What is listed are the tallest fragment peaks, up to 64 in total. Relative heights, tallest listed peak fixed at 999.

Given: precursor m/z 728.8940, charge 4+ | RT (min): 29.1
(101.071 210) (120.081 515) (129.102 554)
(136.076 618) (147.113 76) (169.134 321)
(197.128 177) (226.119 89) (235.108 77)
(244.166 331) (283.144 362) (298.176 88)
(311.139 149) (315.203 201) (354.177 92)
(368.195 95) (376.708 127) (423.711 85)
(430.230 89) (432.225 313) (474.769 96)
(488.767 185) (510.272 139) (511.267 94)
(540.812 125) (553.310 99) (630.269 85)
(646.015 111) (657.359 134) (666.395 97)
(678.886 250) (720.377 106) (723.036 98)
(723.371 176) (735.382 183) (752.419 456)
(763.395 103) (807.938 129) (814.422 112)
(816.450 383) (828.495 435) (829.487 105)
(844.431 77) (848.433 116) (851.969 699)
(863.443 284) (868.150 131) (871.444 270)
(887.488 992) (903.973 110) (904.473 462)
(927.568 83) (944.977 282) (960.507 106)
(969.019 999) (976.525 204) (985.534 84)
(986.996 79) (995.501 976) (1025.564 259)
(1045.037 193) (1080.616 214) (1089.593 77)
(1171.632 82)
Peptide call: FYKAPQQLYAAQFYIPRTPAKDAPK
Reliability: 99%
Other contenders: n/a
Molecular formula: C139H206N34O35
Theoretical neutral mass: 2911.5385 Da
Mass error: +2.9 ppm
Share of listed intensity explained: 65%
Backbone bonds with an ion: 15 of 24
Taxon: Akkermansia muciniphila
Order taken from the database: F1-Y2, K3-A4, P5-Q6, Y14-I15, P16-K21
Explained peaks:
969.019 y17(2+)
887.488 y16(2+)
851.969 y15(2+)
136.076 imm. Y
129.102 y1-H2O
120.081 imm. F
752.419 y13(2+)
816.450 y14(2+)
283.144 a2
244.166 y2
432.225 b7(2+)
863.443 b7
1025.564 y18(2+)
678.886 y12(2+)
1080.616 y10
101.071 imm. Q
976.525 b8
315.203 y3
488.767 b8(2+)
735.382 b6
311.139 b2
510.272 b4
868.150 y23(3+)
807.938 y14-NH3(2+)
540.812 y10(2+)
960.507 y17-NH3(2+)
368.195 b6(2+)
354.177 int PQQ
226.119 int PQ
430.230 y4
298.176 y3-NH3
423.711 b7-NH3(2+)
1089.593 y19(2+)
235.108 int YA
147.113 y1

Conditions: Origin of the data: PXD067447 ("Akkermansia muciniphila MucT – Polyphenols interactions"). The sample was sourced from Akkermansia muciniphila ATCC BAA-835. Sample conditions: strain: MucT (ATCC BAA-835); material: cells; medium: basal medium; treatment: vehicle control; time: 12 h. The proteins were cleaved with trypsin. Peptides were fragmented with HCD and the spectra were recorded on Orbitrap Exploris 480.